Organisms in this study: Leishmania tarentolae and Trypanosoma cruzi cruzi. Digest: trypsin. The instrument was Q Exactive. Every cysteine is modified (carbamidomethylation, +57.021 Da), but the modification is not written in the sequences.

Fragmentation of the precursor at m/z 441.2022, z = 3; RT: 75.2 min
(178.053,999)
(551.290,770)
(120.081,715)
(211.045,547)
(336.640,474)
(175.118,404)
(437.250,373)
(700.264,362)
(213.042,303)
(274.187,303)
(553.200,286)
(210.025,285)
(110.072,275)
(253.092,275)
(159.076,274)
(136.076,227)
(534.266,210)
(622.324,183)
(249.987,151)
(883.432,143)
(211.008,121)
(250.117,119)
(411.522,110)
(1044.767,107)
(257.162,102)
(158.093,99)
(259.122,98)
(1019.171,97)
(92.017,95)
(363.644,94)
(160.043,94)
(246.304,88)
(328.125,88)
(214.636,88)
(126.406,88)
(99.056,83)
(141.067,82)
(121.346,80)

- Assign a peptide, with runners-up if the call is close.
    DADHNFANYVR - 0.99

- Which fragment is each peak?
  110.07 [immonium H], 120.08 [immonium F], 136.08 [immonium Y], 158.09 [y1-17], 159.08 [a2], 175.12 [y1], 253.09 [internal-DH], 257.16 [y2-17], 274.19 [y2], 437.25 [y3], 534.27 [y4-17], 551.29 [y4], 553.20 [b5], 622.32 [y5], 700.26 [b6], 883.43 [y7]

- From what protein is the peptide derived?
  Uncharacterized protein (C3747_28g79, A0A2V2X490, Trypanosoma cruzi), residues 407 to 417 (shared; other genes: 1).

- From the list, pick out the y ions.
  y1, y2, y3, y4, y5 and y7.